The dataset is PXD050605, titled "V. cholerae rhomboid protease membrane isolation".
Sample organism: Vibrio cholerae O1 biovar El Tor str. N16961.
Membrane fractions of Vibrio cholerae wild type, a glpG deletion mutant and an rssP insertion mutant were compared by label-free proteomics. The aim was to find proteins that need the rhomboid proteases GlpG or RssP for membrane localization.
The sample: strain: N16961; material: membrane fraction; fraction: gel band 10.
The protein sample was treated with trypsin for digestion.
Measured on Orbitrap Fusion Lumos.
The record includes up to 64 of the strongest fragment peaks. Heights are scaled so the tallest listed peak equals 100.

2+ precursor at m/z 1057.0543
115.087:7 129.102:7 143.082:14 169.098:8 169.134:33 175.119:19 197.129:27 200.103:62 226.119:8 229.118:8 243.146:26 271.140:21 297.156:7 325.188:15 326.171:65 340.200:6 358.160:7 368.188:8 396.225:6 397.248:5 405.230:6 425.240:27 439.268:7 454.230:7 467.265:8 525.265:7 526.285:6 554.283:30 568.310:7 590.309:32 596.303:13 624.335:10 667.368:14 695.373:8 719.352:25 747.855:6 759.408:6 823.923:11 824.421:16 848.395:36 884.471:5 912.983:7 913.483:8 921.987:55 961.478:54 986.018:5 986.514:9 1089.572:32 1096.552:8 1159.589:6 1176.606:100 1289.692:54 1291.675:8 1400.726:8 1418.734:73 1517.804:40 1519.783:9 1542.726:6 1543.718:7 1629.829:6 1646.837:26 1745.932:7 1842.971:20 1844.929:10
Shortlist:
  AAGAPVEVEISKLEEGQMVR	99%
PTMs: none
Formula: C90H153N25O31S
Monoisotopic mass: 2112.0885 Da
Explained intensity: 89%
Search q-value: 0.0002
Species: Vibrio cholerae
Observed mass: 2112.094 Da
Matched peaks: y1 at 175.119, y3 at 405.230, y5 at 590.309, y6 at 719.352, y7 at 848.395, y8 at 961.478, y9 at 1089.572, y10 at 1176.606, y11 at 1289.692, y12 at 1418.734, y13 at 1517.804, y13++ at 759.408, y14 at 1646.837, y14++ at 823.923, y16 at 1842.971, y16++ at 921.987, y18++ at 986.018, b2 at 143.082, b3 at 200.103, b4 at 271.140, b6 at 467.265, b7 at 596.303, b8 at 695.373, b9 at 824.421, y10-NH3 at 1159.589, y12-H2O at 1400.726, y14-NH3 at 1629.829, y16-H2O++ at 912.983, b12-NH3++ at 568.310, a2 at 115.087, a4 at 243.146, a6 at 439.268, int AP at 169.098, int PV-CO at 169.134, int PV at 197.129, int GAP at 226.119, int VE at 229.118, int AGAP at 297.156, int GAPV at 325.188, int PVE at 326.171, int EVE at 358.160, int PVEV at 425.240, int PVEVE at 554.283, int PVEVEI at 667.368, y16-H2O++ 13C at 913.483, y18++ 13C at 986.514